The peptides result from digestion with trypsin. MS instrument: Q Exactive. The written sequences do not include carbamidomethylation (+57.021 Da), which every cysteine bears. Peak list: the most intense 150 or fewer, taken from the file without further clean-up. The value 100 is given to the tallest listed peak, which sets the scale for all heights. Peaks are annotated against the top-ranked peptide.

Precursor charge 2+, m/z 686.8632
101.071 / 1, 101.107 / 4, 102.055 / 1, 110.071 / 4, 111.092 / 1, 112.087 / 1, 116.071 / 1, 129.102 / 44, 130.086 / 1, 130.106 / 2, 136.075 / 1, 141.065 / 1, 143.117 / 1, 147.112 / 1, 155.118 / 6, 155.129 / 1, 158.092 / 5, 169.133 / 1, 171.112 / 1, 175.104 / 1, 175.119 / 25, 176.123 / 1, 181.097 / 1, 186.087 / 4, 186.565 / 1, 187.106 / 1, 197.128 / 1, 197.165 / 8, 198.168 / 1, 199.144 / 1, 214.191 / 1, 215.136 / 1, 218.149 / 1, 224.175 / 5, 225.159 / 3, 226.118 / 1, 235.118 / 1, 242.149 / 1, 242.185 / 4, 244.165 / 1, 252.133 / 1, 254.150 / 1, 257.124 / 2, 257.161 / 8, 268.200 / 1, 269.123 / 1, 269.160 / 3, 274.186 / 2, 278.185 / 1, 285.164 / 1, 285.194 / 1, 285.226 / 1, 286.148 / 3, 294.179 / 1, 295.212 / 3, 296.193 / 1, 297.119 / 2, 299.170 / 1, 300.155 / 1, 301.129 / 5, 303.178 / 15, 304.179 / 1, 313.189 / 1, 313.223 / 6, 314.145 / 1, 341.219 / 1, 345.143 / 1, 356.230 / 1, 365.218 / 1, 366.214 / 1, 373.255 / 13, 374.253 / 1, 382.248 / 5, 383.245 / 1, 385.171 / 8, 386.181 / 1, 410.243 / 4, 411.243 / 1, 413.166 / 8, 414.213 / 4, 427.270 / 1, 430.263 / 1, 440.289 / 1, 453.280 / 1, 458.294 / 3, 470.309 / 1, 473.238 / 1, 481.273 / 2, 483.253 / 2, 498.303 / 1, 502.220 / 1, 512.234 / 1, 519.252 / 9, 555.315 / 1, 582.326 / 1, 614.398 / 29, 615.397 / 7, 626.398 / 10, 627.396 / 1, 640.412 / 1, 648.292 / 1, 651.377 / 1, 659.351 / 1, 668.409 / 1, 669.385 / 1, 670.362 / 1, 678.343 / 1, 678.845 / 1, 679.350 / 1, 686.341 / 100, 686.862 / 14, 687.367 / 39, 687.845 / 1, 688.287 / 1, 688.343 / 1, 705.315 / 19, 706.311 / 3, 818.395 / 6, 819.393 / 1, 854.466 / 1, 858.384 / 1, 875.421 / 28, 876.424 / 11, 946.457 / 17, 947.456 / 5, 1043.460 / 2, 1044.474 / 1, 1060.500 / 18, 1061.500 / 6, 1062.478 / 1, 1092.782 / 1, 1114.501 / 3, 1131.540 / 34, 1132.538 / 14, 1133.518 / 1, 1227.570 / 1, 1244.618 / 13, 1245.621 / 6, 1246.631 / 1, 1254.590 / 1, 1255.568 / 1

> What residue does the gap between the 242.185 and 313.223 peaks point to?
The gap is 71.038, which matches alanine (A), residue mass 71.037.

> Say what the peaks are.
y1 +R (175.119); y2 +Q (303.178); y4 +SE (519.252); y5 +E (648.292); y6 +G (705.315); y7 +L (818.395); y8 +G (875.421); y9 +A (946.457); y10 +N (1060.500); y11 +A (1131.540); y12 +L (1244.618); b2 +KL (242.185); b3 +A (313.223); b4 +N (427.270); b5 +A (498.303); b7 +GL (668.409); b9 +GE (854.466); y1-NH3 (158.092); y2-H2O (285.164); y2-NH3 (286.148); y3-H2O (414.213); y4-NH3 (502.220); y8-NH3 (858.384); y10-NH3 (1043.460); y11-NH3 (1114.501); b2-H2O (224.175); b2-NH3 (225.159); b3-H2O (295.212); b3-NH3 (296.193); b4-NH3 (410.243); b5-NH3 (481.273); b6-H2O++ (269.160); b7-NH3 (651.377); a1 (101.107); a2 (214.191); a3 (285.226); a5 (470.309); a7 (640.412); prec-NH3++ (678.343); prec++ (686.862); internal GL-CO (143.117); internal GL (171.112); internal AN (186.087); internal AGL (242.149); internal ANA (257.124); internal LAN (299.170); internal LGE (300.155); internal ANAG (314.145); internal SEQ (345.143); Imm-Q (101.071); Imm-E (102.055); Imm-R-NH3 (112.087); y1 13C (176.123); y2 13C (304.179); b4-NH3 13C (411.243); prec-NH3++ 13C (678.845); prec-NH3++ 13C2 (679.350); y7 13C (819.393); y8 13C (876.424); y9 13C (947.456); y10 13C (1061.500); y11 13C (1132.538); y12 13C (1245.621); y12 13C2 (1246.631)

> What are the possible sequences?
#1 KLANAGLGESEQR (99%)